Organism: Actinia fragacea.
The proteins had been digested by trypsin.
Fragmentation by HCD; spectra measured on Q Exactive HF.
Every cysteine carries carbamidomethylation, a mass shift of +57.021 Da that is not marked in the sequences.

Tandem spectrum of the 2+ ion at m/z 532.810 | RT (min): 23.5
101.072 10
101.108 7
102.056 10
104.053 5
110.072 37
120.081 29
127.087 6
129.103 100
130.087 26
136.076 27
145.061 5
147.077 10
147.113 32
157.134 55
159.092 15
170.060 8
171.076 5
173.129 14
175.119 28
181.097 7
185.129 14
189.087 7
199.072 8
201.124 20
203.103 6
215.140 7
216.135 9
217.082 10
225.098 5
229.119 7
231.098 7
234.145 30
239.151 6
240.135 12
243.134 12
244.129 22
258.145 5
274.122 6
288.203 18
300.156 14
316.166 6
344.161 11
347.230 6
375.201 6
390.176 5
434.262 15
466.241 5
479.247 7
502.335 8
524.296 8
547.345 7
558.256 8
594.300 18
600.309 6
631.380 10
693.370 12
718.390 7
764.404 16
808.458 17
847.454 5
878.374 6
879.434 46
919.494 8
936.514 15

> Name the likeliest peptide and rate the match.
KQNFLSLSK
Posterior probability: 0.99

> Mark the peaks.
101.072 imm. Q | 101.108 a_1 | 120.081 imm. F | 129.103 y_1-H2O | 130.087 y_1-NH3 | 147.113 y_1 | 216.135 y_2-H2O | 234.145 y_2 | 239.151 b_2-H2O | 240.135 b_2-NH3 | 347.230 y_3 | 375.201 internal-NFL | 390.176 internal-QNF | 434.262 y_4 | 524.296 precursor-NH3++ | 547.345 y_5 | 718.390 b_6 | 808.458 y_7 | 919.494 y_8-NH3 | 936.514 y_8

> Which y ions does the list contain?
y1, y2, y3, y4, y5, y7 and y8.

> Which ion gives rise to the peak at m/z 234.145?
Peak m/z 234.145 -> y_2: the last 2 residues (SK), charge 1+.

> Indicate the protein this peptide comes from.
alpha-amylase (LOC116304352, A0A6P8IUW2, Actinia tenebrosa), residues 300 to 308.